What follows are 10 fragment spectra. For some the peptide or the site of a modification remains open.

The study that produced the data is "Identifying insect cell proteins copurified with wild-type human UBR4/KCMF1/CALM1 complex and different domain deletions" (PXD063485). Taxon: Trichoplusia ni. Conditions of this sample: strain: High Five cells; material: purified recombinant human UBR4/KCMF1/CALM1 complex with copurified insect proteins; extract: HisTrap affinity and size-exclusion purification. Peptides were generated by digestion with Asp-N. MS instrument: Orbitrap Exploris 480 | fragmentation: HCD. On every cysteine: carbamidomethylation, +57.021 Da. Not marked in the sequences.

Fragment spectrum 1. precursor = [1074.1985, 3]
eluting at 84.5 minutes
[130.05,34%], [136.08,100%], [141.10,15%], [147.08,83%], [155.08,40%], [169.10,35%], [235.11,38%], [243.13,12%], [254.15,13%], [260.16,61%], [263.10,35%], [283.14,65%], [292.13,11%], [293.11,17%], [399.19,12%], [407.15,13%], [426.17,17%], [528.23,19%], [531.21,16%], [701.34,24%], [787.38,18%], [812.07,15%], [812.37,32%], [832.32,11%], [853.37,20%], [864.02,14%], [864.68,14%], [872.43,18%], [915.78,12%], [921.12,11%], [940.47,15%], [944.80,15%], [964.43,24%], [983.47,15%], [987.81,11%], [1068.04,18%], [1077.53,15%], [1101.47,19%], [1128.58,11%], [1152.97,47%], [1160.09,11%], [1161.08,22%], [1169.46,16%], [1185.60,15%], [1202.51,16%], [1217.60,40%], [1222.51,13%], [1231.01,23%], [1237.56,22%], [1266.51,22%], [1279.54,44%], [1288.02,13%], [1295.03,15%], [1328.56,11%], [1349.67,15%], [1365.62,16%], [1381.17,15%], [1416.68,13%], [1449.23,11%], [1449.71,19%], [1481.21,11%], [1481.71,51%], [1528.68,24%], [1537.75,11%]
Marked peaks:
- y1 +Q, 147.08
- y2 +L, 260.16
- y7, 787.38
- b5, 531.21
- b20 2+, 1068.04
- b23 2+ +GQN, 1217.60
- b26 2+ +PTE, 1381.17
- b27 2+ +A, 1416.68
- b28 2+ +E, 1481.21
- b29 2+ +L, 1537.75
- y1-NH3, 130.05
- y2-NH3, 243.13
- int. PTEA, 399.19
- int. PTEAE, 528.23
Assignment: DKDGDGTITTKELGTVM(ox)RSLGQNPTEAELQ (0.60)

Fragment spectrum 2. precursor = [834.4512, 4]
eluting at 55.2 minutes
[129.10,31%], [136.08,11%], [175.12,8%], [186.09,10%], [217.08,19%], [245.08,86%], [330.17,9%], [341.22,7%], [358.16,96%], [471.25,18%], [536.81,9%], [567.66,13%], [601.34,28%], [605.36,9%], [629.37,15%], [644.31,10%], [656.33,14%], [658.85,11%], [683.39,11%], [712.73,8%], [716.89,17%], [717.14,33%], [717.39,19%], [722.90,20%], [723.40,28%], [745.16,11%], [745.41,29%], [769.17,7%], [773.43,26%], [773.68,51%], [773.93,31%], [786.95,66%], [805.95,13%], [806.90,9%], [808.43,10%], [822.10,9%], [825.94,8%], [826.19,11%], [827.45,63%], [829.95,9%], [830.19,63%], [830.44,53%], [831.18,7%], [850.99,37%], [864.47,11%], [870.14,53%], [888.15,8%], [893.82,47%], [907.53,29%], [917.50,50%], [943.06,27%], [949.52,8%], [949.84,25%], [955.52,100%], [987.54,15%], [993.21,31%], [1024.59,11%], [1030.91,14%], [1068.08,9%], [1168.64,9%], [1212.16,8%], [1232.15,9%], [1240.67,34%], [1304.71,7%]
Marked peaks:
- y1 +R, 175.12
- y9 2+, 536.81
- y10 2+ +E, 601.34
- y11 2+ +D, 658.85
- y12 2+ +K, 722.90
- y13 2+ +K, 786.95
- y14 2+ +K, 850.99
- y14 3+, 567.66
- y15 2+ +I, 907.53
- y15 3+, 605.36
- y16 2+ +A, 943.06
- y17 2+ +Y, 1024.59
- y17 3+, 683.39
- y20 2+ +SNS, 1168.64
- y21 2+ +S, 1212.16
- y21 3+, 808.43
- y22 2+ +G, 1240.67
- y22 3+, 827.45
- y23 2+ +K, 1304.71
- y23 3+, 870.14
- y24 3+ +A, 893.82
- y25 3+ +A, 917.50
- y26 3+ +N, 955.52
- y27 3+ +I, 993.21
- y27 4+, 745.16
- y28 3+ +L, 1030.91
- y28 4+, 773.43
- b2 +DE, 245.08
- b3 +L, 358.16
- b4 +I, 471.25
- b6 +NA, 656.33
- b13 2+, 644.31
- y22-NH3 2+, 1232.15
- a2, 217.08
- a3, 330.17
- p-H2O 4+, 829.95
- p-NH3 4+, 830.19
- int. NA, 186.09
- int. LIN, 341.22
- Imm-Y, 136.08
- y12 2+ iso1, 723.40
- y27 4+ iso1, 745.41
- y28 4+ iso1, 773.68
- y28 4+ iso2, 773.93
- p-NH3 4+ iso1, 830.44
Assignment: DELINAAKGSSNSYAIKKKDELERVAKSNR (0.99)
Order not fixed by the main ion series: D1-E2, S11-S13, L22-N29

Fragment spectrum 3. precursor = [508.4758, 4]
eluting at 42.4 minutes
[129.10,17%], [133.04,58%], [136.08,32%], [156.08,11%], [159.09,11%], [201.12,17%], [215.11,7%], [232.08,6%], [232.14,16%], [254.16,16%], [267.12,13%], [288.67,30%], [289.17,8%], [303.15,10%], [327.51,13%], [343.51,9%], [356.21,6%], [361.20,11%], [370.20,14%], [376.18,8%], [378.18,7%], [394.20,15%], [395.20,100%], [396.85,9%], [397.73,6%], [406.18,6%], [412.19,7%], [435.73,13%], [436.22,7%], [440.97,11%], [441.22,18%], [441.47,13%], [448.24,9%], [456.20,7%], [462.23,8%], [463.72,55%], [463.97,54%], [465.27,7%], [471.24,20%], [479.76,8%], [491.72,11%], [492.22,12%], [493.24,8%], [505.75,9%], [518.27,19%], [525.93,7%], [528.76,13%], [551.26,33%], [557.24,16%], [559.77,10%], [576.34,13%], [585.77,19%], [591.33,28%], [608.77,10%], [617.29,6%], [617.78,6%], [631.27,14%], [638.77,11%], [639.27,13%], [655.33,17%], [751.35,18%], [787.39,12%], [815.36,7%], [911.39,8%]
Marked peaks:
- y2 +RG, 232.14
- y3 +Y, 395.20
- y5 +M(ox)L, 655.33
- y6 +C, 815.36
- b8 2+, 493.24
- b9 2+ +A, 528.76
- b10 2+ +C, 608.77
- b10 3+, 406.18
- y2-NH3, 215.11
- y3-NH3, 378.18
- y5-CH4SO, 591.33
- y6-CH4SO, 751.35
- y7-CH4SO, 911.39
- int. PRHG, 448.24
- int. PRHGK, 576.34
- Imm-C(cam), 133.04
- Imm-Y, 136.08
Assignment: DPRHGKYMACCM(ox)LYRG (0.90)
Order not fixed by the main ion series: D1-M8, M12-L13, R15-G16

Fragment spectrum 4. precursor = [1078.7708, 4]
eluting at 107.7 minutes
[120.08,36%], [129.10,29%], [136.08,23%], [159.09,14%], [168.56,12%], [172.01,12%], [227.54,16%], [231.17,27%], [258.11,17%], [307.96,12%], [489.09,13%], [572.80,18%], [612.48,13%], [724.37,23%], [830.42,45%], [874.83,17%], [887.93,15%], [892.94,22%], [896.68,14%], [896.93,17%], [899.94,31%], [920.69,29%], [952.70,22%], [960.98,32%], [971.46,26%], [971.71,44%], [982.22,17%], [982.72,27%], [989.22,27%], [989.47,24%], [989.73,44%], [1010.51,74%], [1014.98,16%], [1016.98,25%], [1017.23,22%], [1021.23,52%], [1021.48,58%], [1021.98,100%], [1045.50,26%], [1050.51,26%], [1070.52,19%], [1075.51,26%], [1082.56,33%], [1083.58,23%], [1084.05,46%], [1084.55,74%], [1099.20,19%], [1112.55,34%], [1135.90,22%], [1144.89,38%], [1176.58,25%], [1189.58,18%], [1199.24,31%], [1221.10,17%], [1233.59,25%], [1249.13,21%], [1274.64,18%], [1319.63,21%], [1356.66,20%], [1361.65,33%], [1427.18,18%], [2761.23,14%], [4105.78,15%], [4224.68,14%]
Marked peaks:
- y2 +LV, 231.17
- y10, 1075.51
- y12 +AK, 1274.64
- b11 2+, 572.80
- b13 2+ +FR, 724.37
- b15 2+ +PD, 830.42
- b17 2+ +NF, 960.98
- b18 2+ +V, 1010.51
- b19 2+ +F, 1084.05
- b20 2+ +G, 1112.55
- b21 2+ +Q, 1176.58
- y17-H2O 2+, 899.94
- int. EGA, 258.11
- Imm-F, 120.08
- Imm-Y, 136.08
- Imm-W, 159.09
- b19 2+ iso1, 1084.55
Assignment: DSVRSGPFGQIFRPDNFVFGQSGAGNNWAKGHYTEGAELV (0.90)
Order not fixed by the main ion series: D1-I11, F12-R13, P14-D15, N16-F17, S22-W28, A29-K30, G31-E38, L39-V40

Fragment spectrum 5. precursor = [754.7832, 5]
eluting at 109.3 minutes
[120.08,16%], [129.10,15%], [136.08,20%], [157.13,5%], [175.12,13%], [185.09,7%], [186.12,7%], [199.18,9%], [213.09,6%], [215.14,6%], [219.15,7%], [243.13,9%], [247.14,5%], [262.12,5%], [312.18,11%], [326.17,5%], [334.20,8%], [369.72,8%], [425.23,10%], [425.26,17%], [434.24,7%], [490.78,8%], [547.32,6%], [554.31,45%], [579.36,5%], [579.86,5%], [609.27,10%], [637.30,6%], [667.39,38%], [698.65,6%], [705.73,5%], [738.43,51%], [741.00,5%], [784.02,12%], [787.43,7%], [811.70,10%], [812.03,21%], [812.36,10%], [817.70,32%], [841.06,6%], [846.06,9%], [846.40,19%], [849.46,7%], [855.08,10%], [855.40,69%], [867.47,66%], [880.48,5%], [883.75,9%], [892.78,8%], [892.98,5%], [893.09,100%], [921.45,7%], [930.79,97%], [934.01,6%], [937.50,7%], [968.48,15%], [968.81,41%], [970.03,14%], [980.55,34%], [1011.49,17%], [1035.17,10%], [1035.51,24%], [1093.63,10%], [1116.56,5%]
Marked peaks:
- y1 +R, 175.12
- y2 +H, 312.18
- y3 +L, 425.26
- y4 +E, 554.31
- y5 +L, 667.39
- y5 2+, 334.20
- y6 +A, 738.43
- y6 2+, 369.72
- y7 +E, 867.47
- y7 2+, 434.24
- y8 +L, 980.55
- y8 2+, 490.78
- y9 +L, 1093.63
- y9 2+, 547.32
- b21 3+, 741.00
- b22 3+ +E, 784.02
- b23 3+ +T, 817.70
- b24 3+ +L, 855.40
- b25 3+ +L, 893.09
- b26 3+ +L, 930.79
- b27 3+ +L, 968.48
- b28 3+ +E, 1011.49
- b29 3+ +A, 1035.17
- y7-H2O, 849.46
- y7-H2O 2+, 425.23
- int. TL, 215.14
- int. LE, 243.13
- Imm-Y, 136.08
- b27 3+ iso1, 968.81
- b29 3+ iso1, 1035.51
Assignment: DQYRMGAGGGGGARGREWTEQETLLLLEALELHR (0.90)
Order not fixed by the main ion series: D1-Q21

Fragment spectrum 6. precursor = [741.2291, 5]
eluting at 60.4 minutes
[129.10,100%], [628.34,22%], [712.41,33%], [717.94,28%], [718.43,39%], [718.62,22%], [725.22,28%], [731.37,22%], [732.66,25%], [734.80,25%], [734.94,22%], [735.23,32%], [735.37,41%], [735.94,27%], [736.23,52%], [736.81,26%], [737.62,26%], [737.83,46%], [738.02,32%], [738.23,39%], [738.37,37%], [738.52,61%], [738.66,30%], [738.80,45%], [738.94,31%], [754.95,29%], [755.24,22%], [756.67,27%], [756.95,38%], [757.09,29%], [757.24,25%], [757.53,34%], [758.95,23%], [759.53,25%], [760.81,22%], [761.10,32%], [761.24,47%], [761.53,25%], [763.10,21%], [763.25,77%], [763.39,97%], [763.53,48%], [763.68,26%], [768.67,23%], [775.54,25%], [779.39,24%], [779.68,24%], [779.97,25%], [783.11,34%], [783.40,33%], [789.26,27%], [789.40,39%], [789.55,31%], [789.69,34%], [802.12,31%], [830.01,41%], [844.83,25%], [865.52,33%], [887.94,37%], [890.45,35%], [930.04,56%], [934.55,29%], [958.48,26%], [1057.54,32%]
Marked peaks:
- y17 2+, 830.01
- y18 2+ +A, 865.52
- y19 2+ +E, 930.04
- y23 3+, 783.11
- y24 3+ +G, 802.12
- y25 3+ +K, 844.83
- y28 3+ +GVI, 934.55
- b9, 958.48
- b10 +V, 1057.54
- y1-H2O, 129.10
- y14-NH3 2+, 735.94
- p-H2O 5+, 737.62
- p-NH3 5+, 737.83
Assignment: DMRQTVAVGVIKGVNFKEAGGGKVTKAAEKATKGKK (0.90)
Order not fixed by the main ion series: D1-V8, V14-K17, G20-K36

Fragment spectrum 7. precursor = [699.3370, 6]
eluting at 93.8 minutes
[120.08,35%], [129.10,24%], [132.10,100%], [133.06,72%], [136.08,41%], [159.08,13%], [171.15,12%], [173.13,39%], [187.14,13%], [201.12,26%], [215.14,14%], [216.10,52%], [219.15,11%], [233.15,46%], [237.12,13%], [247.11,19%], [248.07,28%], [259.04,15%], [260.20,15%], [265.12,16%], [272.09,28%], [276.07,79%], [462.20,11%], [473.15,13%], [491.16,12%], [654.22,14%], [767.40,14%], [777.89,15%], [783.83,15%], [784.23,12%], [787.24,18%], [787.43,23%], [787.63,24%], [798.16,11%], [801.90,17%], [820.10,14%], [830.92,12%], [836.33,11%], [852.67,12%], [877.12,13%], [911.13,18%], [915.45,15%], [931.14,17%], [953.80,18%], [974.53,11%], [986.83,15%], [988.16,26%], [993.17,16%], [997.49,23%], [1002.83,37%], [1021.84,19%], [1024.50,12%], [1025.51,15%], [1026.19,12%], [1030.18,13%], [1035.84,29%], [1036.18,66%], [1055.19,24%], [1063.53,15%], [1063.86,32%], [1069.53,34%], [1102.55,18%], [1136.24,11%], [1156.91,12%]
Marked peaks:
- y1 +L, 132.10
- y2 +T, 233.15
- b2 +DC, 276.07
- b4 +SQ, 491.16
- b5 +Y, 654.22
- y2-H2O, 215.14
- b4-H2O, 473.15
- b7-H2O, 836.33
- a2, 248.07
- Imm-F, 120.08
- Imm-Y, 136.08
Assignment: DCSQYTVVFDDGDITTLRRSALCLKSGRHFNESETL (0.60)

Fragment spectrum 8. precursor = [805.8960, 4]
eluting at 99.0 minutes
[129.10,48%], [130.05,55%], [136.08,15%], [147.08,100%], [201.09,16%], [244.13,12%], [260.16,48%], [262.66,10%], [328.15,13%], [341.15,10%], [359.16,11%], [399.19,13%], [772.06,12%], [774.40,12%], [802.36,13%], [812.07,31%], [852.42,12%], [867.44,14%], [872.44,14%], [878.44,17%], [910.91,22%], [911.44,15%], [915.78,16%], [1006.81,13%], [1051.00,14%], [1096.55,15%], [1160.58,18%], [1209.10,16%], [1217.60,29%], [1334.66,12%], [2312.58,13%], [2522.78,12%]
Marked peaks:
- y1 +Q, 147.08
- y2 +L, 260.16
- y24 3+, 878.44
- b2 +DK, 244.13
- b3 +D, 359.16
- b8, 802.36
- b21 2+, 1096.55
- b22 2+ +Q, 1160.58
- b23 2+ +N, 1217.60
- b23 3+, 812.07
- y1-NH3, 130.05
- b3-H2O, 341.15
- b23-NH3 2+, 1209.10
- int. EA, 201.09
- int. PTE, 328.15
- int. PTEA, 399.19
Assignment: DKDGDGTITTKELGTVM(ox)RSLGQNPTEAELQ (0.90)
Order not fixed by the main ion series: D1-K2, G4-G6, T7-I8, T9-G21, P24-E28

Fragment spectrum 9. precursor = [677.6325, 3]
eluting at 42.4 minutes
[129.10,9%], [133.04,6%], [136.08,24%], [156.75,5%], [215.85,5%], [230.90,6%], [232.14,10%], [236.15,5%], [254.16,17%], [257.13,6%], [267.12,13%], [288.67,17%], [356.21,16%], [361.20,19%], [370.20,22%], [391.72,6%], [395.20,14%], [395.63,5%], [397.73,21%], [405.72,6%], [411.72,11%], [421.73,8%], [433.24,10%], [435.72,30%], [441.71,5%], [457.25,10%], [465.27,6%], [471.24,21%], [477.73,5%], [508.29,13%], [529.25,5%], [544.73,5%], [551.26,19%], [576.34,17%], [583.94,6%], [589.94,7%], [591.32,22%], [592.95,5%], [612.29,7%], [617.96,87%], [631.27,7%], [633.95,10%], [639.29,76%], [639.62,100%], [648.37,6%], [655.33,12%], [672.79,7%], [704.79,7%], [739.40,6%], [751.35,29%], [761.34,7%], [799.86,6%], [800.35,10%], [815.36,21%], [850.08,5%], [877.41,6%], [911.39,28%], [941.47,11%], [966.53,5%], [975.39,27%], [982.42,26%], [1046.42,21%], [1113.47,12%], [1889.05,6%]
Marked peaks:
- y2 +RG, 232.14
- y3 +Y, 395.20
- y4 +L, 508.29
- y5 +M(ox), 655.33
- y6 +C, 815.36
- y7 +C, 975.39
- y8 +A, 1046.42
- y15 3+, 639.29
- y5-CH4SO, 591.32
- y6-CH4SO, 751.35
- y7-CH4SO, 911.39
- y8-CH4SO, 982.42
- y9-CH4SO, 1113.47
- Imm-C(cam), 133.04
- Imm-Y, 136.08
- y15 3+ iso1, 639.62
Assignment: DPRHGKYMACCM(ox)LYRG (0.90)
Order not fixed by the main ion series: P2-M8, R15-G16

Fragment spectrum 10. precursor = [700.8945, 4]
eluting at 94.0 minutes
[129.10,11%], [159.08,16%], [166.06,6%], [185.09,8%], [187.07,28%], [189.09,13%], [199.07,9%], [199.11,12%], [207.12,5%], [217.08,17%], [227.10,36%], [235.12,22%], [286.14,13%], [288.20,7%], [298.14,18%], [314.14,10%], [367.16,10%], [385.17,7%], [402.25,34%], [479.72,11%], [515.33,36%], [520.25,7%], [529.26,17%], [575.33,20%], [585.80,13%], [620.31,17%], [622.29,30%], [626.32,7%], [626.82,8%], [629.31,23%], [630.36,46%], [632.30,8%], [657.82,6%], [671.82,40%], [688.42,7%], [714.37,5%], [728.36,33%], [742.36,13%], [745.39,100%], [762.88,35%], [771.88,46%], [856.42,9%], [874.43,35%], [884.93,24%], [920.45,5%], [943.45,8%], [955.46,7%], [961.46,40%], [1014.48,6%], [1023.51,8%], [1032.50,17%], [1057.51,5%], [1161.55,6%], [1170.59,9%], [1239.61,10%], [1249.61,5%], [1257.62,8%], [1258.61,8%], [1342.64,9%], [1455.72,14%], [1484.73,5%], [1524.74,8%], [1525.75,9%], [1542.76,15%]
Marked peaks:
- y2 +LR, 288.20
- y5 +GVM, 575.33
- y6 +I, 688.42
- b8-NH3 2+, 479.72
Assignment: DDVKEQIFKLGKKGLTPSQIGVMLR (0.55)